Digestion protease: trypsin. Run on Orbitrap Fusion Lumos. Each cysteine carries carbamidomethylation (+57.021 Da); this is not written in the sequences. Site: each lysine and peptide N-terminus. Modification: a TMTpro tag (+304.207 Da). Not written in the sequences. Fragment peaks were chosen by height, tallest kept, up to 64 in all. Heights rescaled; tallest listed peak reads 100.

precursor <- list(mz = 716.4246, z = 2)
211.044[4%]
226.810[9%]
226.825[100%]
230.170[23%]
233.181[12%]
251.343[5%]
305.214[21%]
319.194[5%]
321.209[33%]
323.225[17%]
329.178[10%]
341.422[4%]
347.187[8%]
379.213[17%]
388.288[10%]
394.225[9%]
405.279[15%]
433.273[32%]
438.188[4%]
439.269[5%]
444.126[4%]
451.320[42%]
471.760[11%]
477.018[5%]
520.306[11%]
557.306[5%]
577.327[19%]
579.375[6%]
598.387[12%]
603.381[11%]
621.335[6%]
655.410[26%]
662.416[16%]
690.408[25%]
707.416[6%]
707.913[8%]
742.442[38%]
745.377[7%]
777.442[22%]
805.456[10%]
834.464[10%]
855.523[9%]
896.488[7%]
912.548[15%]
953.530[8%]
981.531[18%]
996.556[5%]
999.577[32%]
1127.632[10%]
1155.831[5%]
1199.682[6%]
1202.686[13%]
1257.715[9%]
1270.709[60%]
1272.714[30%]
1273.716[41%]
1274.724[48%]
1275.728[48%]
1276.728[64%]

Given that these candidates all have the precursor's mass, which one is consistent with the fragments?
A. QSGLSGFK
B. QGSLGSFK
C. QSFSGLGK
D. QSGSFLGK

QSGLSGFK, labeled A. Count the b and y ions that match: 14 for A, 10 for B, 6 for C and 8 for D.

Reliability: 0.99
Assignments:
305.21 → cleaved tag
405.28 → a1
433.27 → b1
451.32 → y1
520.31 → b2
577.33 → b3
598.39 → y2
655.41 → y3
662.42 → a4
690.41 → b4
707.42 → prec-H2O++
707.91 → prec-NH3++
742.44 → y4
777.44 → b5
834.46 → b6
855.52 → y5
912.55 → y6
981.53 → b7
999.58 → y7